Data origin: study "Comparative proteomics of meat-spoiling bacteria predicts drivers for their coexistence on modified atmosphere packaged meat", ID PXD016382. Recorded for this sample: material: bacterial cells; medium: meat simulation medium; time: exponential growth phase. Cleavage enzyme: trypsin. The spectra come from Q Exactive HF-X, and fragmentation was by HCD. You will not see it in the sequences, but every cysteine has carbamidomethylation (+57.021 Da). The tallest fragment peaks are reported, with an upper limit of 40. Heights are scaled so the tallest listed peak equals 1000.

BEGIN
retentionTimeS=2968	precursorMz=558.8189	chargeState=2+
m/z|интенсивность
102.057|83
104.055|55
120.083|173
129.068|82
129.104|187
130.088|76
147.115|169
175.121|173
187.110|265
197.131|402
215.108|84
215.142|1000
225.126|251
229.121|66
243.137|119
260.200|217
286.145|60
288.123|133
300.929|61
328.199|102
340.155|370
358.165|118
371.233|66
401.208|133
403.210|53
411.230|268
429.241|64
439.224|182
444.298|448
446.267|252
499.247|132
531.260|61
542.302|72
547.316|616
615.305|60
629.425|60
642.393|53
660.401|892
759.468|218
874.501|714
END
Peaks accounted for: 147.115 [y1 +K], 260.200 [y2 +I], 446.267 [y4 +GE], 547.316 [y5 +T], 660.401 [y6 +L], 759.468 [y7 +V], 874.501 [y8 +D], 243.137 [b2 +EI], 358.165 [b3 +D], 129.104 [y1-18], 130.088 [y1-17], 371.233 [y3-18], 429.241 [y4-17], 642.393 [y6-18], 225.126 [b2-18], 340.155 [b3-18], 439.224 [b4-18], 102.057 [a1], 215.142 [a2], 229.121 [ID internal], 288.123 [TGE internal], 401.208 [LTGE internal]
Assignment: EIDVLTGEIK
Posterior probability: 99%
Calculated monoisotopic mass: 1115.6074 Da | Error: +14.2 ppm | Explained intensity: 70% | Backbone bonds with an ion: 7 of 9 | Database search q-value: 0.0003 | Source protein: UvrABC system protein B (uvrB, A0AAW9JXL0) | Residues: 227-236 | Taxon: Carnobacterium maltaromaticum | Order not shown by the fragments: E1-I2, G7-E8